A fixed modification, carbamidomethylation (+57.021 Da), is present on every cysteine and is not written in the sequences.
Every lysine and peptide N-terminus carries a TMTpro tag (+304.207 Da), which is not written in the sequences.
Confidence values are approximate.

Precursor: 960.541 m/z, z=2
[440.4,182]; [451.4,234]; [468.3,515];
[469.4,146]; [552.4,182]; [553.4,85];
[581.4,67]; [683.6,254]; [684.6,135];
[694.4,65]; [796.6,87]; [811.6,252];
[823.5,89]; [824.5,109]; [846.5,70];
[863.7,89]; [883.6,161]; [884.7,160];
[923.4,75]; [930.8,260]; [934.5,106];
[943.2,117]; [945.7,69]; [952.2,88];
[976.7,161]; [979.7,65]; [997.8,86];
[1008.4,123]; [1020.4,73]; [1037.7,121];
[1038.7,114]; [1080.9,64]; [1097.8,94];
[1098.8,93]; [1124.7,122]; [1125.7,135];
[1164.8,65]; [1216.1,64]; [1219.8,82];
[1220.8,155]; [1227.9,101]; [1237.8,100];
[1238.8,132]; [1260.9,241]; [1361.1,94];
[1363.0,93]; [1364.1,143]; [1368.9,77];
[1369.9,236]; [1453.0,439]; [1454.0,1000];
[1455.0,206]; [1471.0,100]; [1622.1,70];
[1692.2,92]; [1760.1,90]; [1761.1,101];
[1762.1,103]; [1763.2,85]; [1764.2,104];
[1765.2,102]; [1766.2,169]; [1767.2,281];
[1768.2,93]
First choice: YPEETLSLMTK 0.99
Modifications: only the fixed ones
Elemental formula: C74[13C]14H144N14[15N]4O26S
Theoretical neutral mass: 1919.0571 Da
Explained intensity: 35%
Bond coverage: 8 of 10
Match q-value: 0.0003
Protein match: DNA-dependent protein kinase catalytic subunit (PRKDC, P78527)
Location: 3475-3485
Organism: Homo sapiens
Order not fixed by the main ion series: P2-E3, T5-L6
Fragment ions: a1 = 440.4, y1 = 451.4, b1 = 468.3, b1 isotope = 469.4, y2 = 552.4, y2 isotope = 553.4, y3 = 683.6, y3 isotope = 684.6, b3 = 694.4, y4 = 796.6, b4 = 823.5, y5 = 883.6, y6-NH3 = 979.7, b6 = 1037.7, y7-NH3 = 1080.9, y7 = 1097.8, b7 = 1124.7, b8-H2O = 1219.8, b8 = 1237.8, b9 = 1368.9, y10 = 1453.0

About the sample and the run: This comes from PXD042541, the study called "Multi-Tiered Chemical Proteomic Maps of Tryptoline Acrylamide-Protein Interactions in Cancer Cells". Sample source (organism): Homo sapiens. Experimental condition: strain: Ramos; material: cells. Peptides were generated by digestion with trypsin. Ions fragmented via CID. Low-resolution MS/MS; allow 0.5 m/z on fragment masses.